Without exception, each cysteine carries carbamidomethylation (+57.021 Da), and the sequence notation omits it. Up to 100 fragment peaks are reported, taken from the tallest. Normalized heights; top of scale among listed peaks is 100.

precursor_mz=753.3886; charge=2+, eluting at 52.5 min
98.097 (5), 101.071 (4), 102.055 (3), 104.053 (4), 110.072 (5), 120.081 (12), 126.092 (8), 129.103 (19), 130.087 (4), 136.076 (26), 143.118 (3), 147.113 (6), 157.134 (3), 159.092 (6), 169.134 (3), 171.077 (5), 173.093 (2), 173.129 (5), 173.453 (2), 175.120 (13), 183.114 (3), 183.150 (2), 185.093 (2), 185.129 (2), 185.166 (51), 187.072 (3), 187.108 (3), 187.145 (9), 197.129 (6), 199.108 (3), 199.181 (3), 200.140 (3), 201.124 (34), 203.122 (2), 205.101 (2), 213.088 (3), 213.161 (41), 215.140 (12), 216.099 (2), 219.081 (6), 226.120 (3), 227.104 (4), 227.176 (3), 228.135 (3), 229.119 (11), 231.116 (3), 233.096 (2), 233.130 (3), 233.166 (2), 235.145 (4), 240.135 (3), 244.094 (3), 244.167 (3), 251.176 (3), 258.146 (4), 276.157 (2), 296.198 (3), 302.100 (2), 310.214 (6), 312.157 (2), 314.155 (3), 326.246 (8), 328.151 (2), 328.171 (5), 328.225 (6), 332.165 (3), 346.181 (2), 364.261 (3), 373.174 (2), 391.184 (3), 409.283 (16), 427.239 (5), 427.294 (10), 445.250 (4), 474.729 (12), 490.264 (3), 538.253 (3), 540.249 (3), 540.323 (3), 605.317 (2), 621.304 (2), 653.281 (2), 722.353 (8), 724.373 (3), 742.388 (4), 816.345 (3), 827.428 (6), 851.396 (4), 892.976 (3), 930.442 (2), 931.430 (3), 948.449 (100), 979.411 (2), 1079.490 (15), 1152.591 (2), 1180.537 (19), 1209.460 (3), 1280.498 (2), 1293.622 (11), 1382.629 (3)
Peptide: VILTMPETMSVER
ID confidence: 0.90
Could also be: VIITMPETMSVER - 0.10
Mods: none; Molecular formula: C64H112N16O21S2; Calculated monoisotopic mass: 1504.7629 Da; Error: -0.2 ppm; Explained intensity: 65%; Observed mass: 1504.763 Da
Peak annotations for the leading candidate: 102.055 E immonium; 104.053 M immonium; 175.120 y1; 185.166 a2; 187.108 int. SV; 187.145 int. LT-CO; 197.129 int. LT-H2O; 199.108 int. PE-CO; 199.181 int. IL-CO; 201.124 int. VE-CO; 205.101 int. TM-CO; 213.161 b2; 215.140 int. LT; 219.081 int. MS; 227.104 int. PE; 227.176 int. IL; 229.119 int. VE; 233.096 int. TM; 310.214 int. ILT-H2O; 326.246 b3; 328.151 int. PET; 328.171 int. LTM-H2O; 328.225 int. ILT; 346.181 int. LTM; 409.283 b4-H2O; 427.294 b4; 474.729 y8++; 490.264 y4; 540.249 y9++; 540.323 b5-H2O; 621.304 y5; 722.353 y6; 851.396 y7; 930.442 y8-H2O; 931.430 y8-NH3; 948.449 y8; 1079.490 y9; 1180.537 y10; 1293.622 y11

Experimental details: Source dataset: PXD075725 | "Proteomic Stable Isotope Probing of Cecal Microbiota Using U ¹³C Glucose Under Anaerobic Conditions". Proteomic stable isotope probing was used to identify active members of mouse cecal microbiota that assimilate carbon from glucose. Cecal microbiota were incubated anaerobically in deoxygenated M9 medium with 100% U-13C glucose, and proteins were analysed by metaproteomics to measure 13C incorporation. The sample: organism: mouse cecal microbiota; treatment: 100% U-13C glucose labelling; medium: deoxygenated M9 medium with 0.3 g/L sodium thioglycolate; setting: anaerobic incubation. Protein digestion was performed with trypsin. Run on Orbitrap Fusion Lumos, fragmented with HCD.